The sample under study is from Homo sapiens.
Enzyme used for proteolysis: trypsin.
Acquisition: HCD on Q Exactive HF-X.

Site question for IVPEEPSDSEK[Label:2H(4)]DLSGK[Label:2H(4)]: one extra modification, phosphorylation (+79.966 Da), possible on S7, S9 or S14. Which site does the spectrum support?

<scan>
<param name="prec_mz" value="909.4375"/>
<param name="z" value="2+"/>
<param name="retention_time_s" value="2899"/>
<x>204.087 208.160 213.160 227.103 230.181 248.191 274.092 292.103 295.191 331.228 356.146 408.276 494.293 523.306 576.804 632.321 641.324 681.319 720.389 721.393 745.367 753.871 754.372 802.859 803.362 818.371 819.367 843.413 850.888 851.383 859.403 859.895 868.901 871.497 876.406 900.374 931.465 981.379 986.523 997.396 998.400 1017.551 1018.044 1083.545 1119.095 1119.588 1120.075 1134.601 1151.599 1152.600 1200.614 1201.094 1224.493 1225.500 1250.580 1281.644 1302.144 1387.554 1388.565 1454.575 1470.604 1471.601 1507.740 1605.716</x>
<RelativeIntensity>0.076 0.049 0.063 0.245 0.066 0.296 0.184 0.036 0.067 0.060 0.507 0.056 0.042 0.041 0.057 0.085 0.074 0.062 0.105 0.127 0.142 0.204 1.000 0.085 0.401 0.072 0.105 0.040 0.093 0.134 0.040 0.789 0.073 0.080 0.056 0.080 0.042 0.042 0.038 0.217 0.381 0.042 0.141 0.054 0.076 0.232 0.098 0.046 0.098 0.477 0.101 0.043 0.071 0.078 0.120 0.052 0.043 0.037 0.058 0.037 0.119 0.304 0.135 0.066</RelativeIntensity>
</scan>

Agreement with y8 at 871.497 and y9 at 986.523 is found for S7 but not for S9. Looking at y3 at 295.191, y4 at 408.276 and y8 at 871.497, the match is with S7, not with S14. IVPEEPS[Phospho]DSEK[Label:2H(4)]DLSGK[Label:2H(4)], with S7 as the site.

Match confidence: very strong
Fragment annotation: 208.160 is y2; 295.191 is y3; 408.276 is y4; 523.306 is y5; 871.497 is y8; 986.523 is y9; 1250.580 is y11; 1605.716 is y14; 803.362 is y14²⁺; 213.160 is b2; 1152.600 is y11-H3PO4; 576.804 is y11-H3PO4²⁺; 1281.644 is y12-H3PO4; 641.324 is y12-H3PO4²⁺; 1507.740 is y14-H3PO4; 754.372 is y14-H3PO4²⁺; 356.146 is int(PEE)